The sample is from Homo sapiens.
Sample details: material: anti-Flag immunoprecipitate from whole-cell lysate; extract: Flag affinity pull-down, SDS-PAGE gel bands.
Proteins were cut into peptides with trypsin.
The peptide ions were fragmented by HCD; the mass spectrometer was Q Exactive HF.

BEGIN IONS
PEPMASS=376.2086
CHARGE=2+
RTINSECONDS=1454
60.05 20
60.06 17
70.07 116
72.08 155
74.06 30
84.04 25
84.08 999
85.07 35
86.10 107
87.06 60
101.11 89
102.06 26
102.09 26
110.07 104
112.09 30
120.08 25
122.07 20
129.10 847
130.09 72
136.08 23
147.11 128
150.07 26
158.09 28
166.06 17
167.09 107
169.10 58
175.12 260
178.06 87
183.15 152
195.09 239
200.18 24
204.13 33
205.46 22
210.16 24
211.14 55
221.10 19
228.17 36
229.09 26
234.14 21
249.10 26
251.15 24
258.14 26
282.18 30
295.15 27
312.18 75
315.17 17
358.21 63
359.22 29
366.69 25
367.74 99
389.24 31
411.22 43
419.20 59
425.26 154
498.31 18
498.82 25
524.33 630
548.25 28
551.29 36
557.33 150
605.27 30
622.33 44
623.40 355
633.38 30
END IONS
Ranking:
  GHPALEK, probability 80%
Neutral mass: 750.403 Da
Fragment annotation:
70.07 → imm. P
84.04 → imm. E-H2O
84.08 → imm. K-NH3
86.10 → imm. L/I
101.11 → imm. K
102.06 → imm. E
110.07 → imm. H
129.10 → y1-H2O
130.09 → y1-NH3
147.11 → y1
167.09 → a2
195.09 → b2
258.14 → y2-H2O
389.24 → y3
557.33 → y5